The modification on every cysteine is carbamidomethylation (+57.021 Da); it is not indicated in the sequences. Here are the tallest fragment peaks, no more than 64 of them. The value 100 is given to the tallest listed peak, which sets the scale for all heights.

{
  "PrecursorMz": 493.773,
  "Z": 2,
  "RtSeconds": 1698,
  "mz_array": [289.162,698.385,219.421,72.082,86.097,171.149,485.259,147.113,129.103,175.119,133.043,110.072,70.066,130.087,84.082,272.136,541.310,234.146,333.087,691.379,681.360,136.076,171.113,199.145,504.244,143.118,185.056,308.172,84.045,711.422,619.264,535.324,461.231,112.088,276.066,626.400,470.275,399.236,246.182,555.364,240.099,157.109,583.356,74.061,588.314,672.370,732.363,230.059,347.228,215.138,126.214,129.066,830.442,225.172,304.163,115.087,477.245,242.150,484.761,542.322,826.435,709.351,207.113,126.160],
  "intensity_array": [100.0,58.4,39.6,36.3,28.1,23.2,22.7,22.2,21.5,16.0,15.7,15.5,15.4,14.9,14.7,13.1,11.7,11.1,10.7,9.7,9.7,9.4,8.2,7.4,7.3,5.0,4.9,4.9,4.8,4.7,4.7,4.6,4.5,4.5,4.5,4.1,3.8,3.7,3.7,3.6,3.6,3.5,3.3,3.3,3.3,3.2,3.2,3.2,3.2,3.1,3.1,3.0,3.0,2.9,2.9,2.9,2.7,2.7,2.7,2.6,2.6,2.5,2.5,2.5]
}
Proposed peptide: RLEAIDNR
Confidence: 0.99
Elemental formula: C40H71N15O14
Calculated mass: 985.5305 Da
Cleavages seen: 6 of 7
Protein's organism: Drosophila melanogaster
Order taken from the database: L2-E3
Labelled peaks:
y2: 289.162
b6: 698.385
Imm-L/I: 86.097
precursor-NH3++: 485.259
y1: 175.119
y2-NH3: 272.136
b6-NH3: 681.360
Imm-E-H2O: 84.045
Imm-R-NH3: 112.088
b4: 470.275
b3: 399.236
a5: 555.364
y1-H2O: 157.109
b5: 583.356
y5: 588.314
y7: 830.442
precursor-H2O++: 484.761

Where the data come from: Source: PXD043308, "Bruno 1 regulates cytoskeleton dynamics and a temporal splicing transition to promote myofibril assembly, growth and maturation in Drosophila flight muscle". Sample source (organism): Drosophila melanogaster. Sample details: material: flight muscle. Enzyme used for proteolysis: trypsin. MS/MS on Q Exactive HF, fragmentation by HCD.